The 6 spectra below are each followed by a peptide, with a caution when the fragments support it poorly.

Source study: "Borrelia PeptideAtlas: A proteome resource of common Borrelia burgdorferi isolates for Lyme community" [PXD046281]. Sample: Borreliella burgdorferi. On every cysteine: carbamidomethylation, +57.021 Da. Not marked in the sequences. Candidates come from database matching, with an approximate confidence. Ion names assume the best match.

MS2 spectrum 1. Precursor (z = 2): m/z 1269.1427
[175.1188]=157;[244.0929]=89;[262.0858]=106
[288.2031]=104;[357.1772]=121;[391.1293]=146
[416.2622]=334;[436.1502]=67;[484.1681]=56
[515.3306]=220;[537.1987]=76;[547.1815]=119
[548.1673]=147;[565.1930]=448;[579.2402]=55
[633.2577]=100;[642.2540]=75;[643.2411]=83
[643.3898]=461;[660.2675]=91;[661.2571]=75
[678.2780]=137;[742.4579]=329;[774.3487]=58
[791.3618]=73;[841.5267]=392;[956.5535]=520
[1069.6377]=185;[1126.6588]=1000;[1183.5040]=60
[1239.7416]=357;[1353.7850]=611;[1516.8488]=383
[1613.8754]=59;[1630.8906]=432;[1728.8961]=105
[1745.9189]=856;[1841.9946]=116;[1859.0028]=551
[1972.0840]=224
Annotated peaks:
* 175.1188 = y1
* 244.0929 = internal NE
* 262.0858 = internal M[+15.9949]N
* 288.2031 = y2
* 357.1772 = internal NEI
* 391.1293 = internal M[+15.9949]NE
* 416.2622 = y3
* 436.1502 = b4
* 515.3306 = y4
* 537.1987 = a5
* 547.1815 = b5-H2O
* 548.1673 = b5-NH3
* 565.1930 = b5
* 643.3898 = y5
* 660.2675 = b6-H2O
* 661.2571 = b6-NH3
* 678.2780 = b6
* 742.4579 = y6
* 791.3618 = b7
* 841.5267 = y7
* 956.5535 = y8
* 1069.6377 = y9
* 1126.6588 = y10
* 1183.5040 = b10
* 1239.7416 = y11
* 1353.7850 = y12
* 1516.8488 = y13
* 1613.8754 = y14-NH3
* 1630.8906 = y14
* 1728.8961 = y15-NH3
* 1745.9189 = y15
* 1859.0028 = y16
* 1972.0840 = y17
Rank 1: SSM[+15.9949]NEIIDNYNLGIDVVQVQIR via the M+1 peak
Probability: 99%

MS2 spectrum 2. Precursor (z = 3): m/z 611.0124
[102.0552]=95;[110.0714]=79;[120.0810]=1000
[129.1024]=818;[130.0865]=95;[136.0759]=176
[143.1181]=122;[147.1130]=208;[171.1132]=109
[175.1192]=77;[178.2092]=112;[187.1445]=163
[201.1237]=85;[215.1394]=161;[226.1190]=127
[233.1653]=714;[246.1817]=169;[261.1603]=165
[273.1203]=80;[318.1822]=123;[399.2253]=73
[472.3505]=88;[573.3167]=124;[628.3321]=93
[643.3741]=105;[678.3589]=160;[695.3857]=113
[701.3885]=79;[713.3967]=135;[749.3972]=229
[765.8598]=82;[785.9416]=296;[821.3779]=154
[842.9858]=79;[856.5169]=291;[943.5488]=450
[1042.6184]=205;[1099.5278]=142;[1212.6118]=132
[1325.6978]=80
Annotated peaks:
* 120.0810 = imm F
* 129.1024 = y1-H2O
* 130.0865 = y1-NH3
* 143.1181 = internal LG-CO
* 147.1130 = y1
* 171.1132 = internal LG
* 233.1653 = a2
* 246.1817 = y2
* 261.1603 = b2
* 318.1822 = b3
* 399.2253 = internal LGLN[+0.9840]
* 472.3505 = y4
* 643.3741 = y12^2
* 785.9416 = y15^2
* 856.5169 = y8
* 943.5488 = y9
* 1042.6184 = y10
Rank 1: FLGLN[+0.9840]DKVSPTADLIVK
Probability: 99%

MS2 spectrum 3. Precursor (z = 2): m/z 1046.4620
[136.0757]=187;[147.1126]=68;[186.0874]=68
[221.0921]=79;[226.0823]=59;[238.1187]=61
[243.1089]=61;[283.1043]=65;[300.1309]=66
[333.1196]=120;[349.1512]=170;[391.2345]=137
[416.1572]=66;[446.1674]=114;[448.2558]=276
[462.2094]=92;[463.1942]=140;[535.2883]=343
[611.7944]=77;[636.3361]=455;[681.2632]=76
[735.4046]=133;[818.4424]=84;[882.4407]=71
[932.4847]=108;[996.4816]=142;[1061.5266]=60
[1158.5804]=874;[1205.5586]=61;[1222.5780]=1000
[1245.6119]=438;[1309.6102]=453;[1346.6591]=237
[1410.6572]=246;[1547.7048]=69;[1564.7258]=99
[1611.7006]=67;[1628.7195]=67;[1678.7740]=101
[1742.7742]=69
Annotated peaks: -
Rank 1: unassigned

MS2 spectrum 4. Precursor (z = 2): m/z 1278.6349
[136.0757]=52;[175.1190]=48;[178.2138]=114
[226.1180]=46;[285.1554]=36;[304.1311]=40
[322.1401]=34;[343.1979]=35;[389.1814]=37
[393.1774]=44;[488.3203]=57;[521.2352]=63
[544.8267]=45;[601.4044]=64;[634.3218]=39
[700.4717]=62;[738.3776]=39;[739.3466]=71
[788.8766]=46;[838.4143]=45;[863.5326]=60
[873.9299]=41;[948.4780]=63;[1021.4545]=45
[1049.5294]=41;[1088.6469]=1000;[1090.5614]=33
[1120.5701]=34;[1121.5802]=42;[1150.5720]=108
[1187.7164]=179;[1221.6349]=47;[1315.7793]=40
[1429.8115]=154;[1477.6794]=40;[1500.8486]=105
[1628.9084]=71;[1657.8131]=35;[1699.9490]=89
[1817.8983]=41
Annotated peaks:
* 136.0757 = imm Y
* 175.1190 = y1
* 226.1180 = internal PQ
* 389.1814 = internal PQY
* 488.3203 = y4
* 601.4044 = y5
* 700.4717 = y6
* 863.5326 = y7
* 1088.6469 = y9
* 1187.7164 = y10
* 1315.7793 = y11
* 1429.8115 = y12
* 1500.8486 = y13
* 1628.9084 = y14
* 1699.9490 = y15
Rank 1: [+42.0106]-QS[+79.9663]AMAMIAQANQVPQYVLSLLR via the M+2 peak
Probability: 98%

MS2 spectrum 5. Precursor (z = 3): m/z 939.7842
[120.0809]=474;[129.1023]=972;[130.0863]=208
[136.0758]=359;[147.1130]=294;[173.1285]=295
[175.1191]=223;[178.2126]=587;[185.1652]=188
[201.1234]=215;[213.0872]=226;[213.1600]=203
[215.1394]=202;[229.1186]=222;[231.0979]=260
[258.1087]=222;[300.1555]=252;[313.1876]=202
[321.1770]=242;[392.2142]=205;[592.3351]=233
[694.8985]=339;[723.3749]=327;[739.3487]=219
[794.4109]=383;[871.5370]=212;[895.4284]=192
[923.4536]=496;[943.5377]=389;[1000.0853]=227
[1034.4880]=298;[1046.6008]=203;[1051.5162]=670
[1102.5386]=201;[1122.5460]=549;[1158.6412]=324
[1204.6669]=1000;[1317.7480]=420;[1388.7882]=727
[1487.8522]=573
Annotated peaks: -
Rank 1: no confident match

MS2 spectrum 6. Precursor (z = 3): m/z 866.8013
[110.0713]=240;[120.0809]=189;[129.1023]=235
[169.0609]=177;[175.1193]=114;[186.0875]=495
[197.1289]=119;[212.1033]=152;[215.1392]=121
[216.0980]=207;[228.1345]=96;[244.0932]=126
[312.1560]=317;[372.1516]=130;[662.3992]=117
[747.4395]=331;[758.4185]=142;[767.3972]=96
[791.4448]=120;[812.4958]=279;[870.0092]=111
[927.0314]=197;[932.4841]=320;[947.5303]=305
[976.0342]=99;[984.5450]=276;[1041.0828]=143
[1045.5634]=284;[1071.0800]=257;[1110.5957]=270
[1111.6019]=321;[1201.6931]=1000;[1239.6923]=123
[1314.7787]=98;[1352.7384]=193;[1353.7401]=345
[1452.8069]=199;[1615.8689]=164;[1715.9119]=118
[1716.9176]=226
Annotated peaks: -
Rank 1: unknown